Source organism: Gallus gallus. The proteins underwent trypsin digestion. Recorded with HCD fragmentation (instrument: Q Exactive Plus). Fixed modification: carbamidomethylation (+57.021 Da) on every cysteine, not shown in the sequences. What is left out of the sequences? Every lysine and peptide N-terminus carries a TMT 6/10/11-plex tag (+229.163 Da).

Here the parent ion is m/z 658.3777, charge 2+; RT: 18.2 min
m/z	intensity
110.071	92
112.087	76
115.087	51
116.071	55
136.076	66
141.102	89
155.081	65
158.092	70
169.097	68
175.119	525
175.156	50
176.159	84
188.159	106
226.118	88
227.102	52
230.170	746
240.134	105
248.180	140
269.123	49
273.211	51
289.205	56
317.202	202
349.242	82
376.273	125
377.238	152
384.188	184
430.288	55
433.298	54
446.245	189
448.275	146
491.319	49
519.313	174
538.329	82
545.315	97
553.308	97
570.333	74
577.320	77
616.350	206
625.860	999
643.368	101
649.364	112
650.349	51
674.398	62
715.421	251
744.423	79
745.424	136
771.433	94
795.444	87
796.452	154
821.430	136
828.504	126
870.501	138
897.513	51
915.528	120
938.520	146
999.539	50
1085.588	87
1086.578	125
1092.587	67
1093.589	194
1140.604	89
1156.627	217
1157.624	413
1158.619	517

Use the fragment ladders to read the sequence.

Precursor m/z 658.3777, charge 2+, neutral mass 1314.741 Da.

Stepping through the y ions from the C-terminus, beginning from water plus a proton (19.018):
y1 175.119: +156.101 = R
y(n) 771.433: +596.314 = a gap, not read here
y(n) 870.501: +99.068 = V
y(n) 999.539: +129.038 = E
The gap from the last y ion to the whole peptide (MH+) is 316.21, which corresponds to S with the terminal +229.16

b ladder (N-terminus first), start = proton (1.007):
b1 317.202: +316.195 = S with the terminal +229.16
b2 446.245: +129.043 = E
b3 545.315: +99.070 = V
b4 616.350: +71.035 = A
b5 715.421: +99.071 = V
b6 828.504: +113.083 = L/I
b7 915.528: +87.024 = S
Step from the last b ion to MH+ less water: 382.21 = a gap, not read here

Given the precursor mass, the b ion at 915.528 and the y ion at 175.119 break bonds that are 226.11 apart: a gap (could be E + P, in either order)

So far the sequence reads SEVAVLS<gap 226.11>R, with masses in place of the unread parts. L is written for L/I.

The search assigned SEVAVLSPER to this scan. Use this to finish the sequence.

226.11 Da is PE, whose residues add up to 226.095.
The whole peptide comes to 1314.735 Da, against 1314.741 measured.

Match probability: 99%
Labelled peaks: 230.170 = cleaved tag | 175.119 = y1 | 715.421 = b5 | 616.350 = b4 | 317.202 = b1 | 446.245 = b2 | 384.188 = y3-NH3 | 870.501 = y8 | 828.504 = b6 | 915.528 = b7 | 649.364 = precursor-H2O++ | 545.315 = b3 | 771.433 = y7 | 112.087 = Imm-R-NH3 | 158.092 = y1-NH3 | 289.205 = a1 | 897.513 = b7-H2O | 999.539 = y9